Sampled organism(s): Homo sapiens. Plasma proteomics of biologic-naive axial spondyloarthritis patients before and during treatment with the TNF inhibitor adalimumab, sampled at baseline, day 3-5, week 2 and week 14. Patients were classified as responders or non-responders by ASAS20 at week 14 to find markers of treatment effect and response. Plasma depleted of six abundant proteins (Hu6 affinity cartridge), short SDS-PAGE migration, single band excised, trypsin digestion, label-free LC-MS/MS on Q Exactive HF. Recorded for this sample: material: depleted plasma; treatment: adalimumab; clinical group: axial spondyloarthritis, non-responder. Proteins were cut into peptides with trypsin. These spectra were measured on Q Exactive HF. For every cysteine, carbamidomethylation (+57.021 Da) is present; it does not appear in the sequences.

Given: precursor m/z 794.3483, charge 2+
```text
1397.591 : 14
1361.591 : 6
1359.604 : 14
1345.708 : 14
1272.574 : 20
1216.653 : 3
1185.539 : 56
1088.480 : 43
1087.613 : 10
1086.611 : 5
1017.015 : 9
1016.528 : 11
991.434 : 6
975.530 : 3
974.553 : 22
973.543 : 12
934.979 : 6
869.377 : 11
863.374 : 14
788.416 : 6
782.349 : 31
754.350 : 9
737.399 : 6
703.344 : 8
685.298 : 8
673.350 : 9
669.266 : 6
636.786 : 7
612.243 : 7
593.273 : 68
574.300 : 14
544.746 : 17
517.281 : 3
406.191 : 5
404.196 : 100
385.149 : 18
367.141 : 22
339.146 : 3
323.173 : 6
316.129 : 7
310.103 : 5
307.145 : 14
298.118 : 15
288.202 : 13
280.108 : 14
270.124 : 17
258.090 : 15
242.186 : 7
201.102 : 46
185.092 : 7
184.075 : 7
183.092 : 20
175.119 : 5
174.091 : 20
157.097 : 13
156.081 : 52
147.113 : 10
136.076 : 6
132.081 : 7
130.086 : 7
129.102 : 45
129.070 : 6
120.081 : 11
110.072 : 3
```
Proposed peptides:
- [Acetyl]-WSSPPQCEGLPCK [90%]
Modifications: acetylation on the N-terminus | Formula: C68H102N18O22S2 | Mass error: -2.3 ppm | Backbone bonds with an ion: 12 of 12 | Protein: Complement factor H (CFH, P08603) | Location: 920-932 | Taxon: Homo sapiens | Neutral mass: 1586.682 Da | Order taken from the database: none
Peak labels: 129.102 y1-H2O; 130.086 y1-NH3; 147.113 y1; 157.097 int. SP-CO; 185.092 int. SP; 201.102 a1; 258.090 int. PC; 298.118 b2-H2O; 307.145 y2; 316.129 b2; 323.173 int. PPQ; 385.149 b3-H2O; 404.196 y3; 517.281 y4; 544.746 y9²⁺; 574.300 y5; 593.273 y10²⁺; 612.243 int. PPQCE; 636.786 y11²⁺; 669.266 int. PPQCEG; 685.298 int. PQCEGL; 703.344 y6; 863.374 y7; 991.434 y8; 1088.480 y9; 1185.539 y10; 1272.574 y11; 1359.604 y12